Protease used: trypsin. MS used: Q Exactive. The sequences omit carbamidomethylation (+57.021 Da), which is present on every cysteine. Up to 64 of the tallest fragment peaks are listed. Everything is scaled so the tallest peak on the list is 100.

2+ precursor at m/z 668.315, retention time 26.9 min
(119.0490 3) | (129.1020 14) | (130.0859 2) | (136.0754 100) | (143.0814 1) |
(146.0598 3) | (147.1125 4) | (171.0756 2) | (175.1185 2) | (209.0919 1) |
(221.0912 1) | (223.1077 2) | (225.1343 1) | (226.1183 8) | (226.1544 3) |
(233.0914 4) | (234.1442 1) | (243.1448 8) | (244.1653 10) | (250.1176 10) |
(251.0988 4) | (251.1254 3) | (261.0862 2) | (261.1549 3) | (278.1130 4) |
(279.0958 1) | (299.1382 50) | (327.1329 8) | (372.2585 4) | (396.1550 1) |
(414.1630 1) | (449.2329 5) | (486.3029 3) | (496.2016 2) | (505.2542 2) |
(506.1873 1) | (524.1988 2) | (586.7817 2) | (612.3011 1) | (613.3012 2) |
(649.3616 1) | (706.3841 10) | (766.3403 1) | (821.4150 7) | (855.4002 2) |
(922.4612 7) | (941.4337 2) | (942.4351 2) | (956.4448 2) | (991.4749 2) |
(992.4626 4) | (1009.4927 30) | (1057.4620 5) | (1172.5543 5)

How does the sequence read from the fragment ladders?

The 2+ precursor ion, m/z 668.315, has neutral mass 1334.615 Da.

From the C-terminus, the y series, with water plus one proton (19.018) as its origin:
y1 147.1125: +128.0947 = K
y2 244.1653: +97.0528 = P
y3 372.2585: +128.0932 = K
y4 486.3029: +114.0444 = N
y5 649.3616: +163.0587 = Y
y6 706.3841: +57.0225 = G
y7 821.4150: +115.0309 = D
y8 922.4612: +101.0462 = T
y9 1009.4927: +87.0315 = S
y10 1172.5543: +163.0616 = Y
What remains between the final y ion and the whole peptide (MH+)? 163.07 = Y

Reading from the N-terminal end, the b series starts at a proton (1.007):
b2 327.1329: +326.1256 = possibly Y + Y
b3 414.1630: +87.0301 = S

Assigned peptide YYSTDGYNKPK, theoretical mass 1334.614 Da.

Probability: 99%
Peak annotations:
| m/z | ion |
|---|---|
| 147.1125 | y1 |
| 244.1653 | y2 |
| 372.2585 | y3 |
| 486.3029 | y4 |
| 649.3616 | y5 |
| 706.3841 | y6 |
| 821.4150 | y7 |
| 922.4612 | y8 |
| 1009.4927 | y9 |
| 505.2542 | y9++ |
| 1172.5543 | y10 |
| 586.7817 | y10++ |
| 327.1329 | b2 |
| 414.1630 | b3 |
| 129.1020 | y1-H2O |
| 130.0859 | y1-NH3 |
| 226.1544 | y2-H2O |
| 991.4749 | y9-H2O |
| 992.4626 | y9-NH3 |
| 396.1550 | b3-H2O |
| 299.1382 | a2 |
| 221.0912 | internal-GY |
| 243.1448 | internal-NK |
| 250.1176 | internal-YN-CO |
| 278.1130 | internal-YN |
| 136.0754 | imm Y |